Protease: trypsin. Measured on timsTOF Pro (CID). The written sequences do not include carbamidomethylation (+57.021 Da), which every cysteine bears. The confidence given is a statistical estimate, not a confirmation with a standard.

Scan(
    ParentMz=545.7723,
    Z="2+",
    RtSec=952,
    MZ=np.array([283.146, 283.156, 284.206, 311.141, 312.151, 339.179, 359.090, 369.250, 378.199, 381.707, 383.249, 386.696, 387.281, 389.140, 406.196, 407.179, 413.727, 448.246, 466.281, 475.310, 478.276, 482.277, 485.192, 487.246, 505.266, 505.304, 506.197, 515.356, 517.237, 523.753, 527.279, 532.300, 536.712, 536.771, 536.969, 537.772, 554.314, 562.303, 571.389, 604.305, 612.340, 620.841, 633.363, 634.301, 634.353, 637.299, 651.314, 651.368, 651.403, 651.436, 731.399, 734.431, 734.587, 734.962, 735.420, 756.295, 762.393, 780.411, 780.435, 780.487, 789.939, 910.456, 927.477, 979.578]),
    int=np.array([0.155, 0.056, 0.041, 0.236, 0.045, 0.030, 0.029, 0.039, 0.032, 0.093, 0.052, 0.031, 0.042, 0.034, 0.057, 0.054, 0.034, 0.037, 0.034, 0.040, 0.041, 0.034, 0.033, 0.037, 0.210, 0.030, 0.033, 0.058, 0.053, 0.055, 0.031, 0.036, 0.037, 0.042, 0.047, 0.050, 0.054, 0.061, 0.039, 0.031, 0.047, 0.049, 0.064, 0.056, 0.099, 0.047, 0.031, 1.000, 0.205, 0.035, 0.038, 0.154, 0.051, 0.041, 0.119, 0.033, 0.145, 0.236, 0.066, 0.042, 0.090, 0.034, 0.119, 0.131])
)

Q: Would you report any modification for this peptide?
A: No, none to report.

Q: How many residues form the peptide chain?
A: Residues: 9.

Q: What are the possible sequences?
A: YFEPGNHVK - 0.99

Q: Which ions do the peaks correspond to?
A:
651.368  y6
780.411  y7
311.141  b2
283.146  a2
762.393  y7-H2O
927.477  y8
381.707  y7-H2O(2+)
554.314  y5
383.249  y3
536.771  prec-H2O(2+)
910.456  y8-NH3

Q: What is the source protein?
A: Putative transcription elongation factor SPT5 homolog 1 (At4g08350, Q9STN3), residues 477 to 485.

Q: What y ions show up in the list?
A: y3, y5, y6, y7 and y8.